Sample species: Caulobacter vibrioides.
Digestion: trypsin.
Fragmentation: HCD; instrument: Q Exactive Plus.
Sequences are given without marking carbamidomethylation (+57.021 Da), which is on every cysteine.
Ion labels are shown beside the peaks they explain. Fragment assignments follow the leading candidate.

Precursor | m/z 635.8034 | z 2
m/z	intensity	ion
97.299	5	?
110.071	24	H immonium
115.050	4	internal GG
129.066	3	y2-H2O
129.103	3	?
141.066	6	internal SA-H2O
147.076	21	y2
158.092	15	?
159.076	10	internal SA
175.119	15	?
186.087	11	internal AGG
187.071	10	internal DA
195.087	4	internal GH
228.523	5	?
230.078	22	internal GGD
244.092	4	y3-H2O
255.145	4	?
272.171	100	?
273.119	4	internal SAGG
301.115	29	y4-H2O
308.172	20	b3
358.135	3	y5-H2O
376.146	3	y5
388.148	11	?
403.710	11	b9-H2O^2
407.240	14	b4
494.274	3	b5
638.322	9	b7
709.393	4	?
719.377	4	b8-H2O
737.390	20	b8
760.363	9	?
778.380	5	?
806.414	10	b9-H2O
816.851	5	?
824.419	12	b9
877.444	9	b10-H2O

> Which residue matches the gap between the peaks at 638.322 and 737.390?
The gap is 99.068, which matches valine (V), residue mass 99.068.

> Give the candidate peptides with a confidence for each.
LGHVSSGVSAGGDAG (99%)

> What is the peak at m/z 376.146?
Assignment for m/z 376.146: y5, i.e. the last 5 residues (GGDAG), charge 1+.

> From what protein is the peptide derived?
Probable flagellum biosynthesis repressor protein FlbT (flbT, B8H5S2), residues 127 to 141.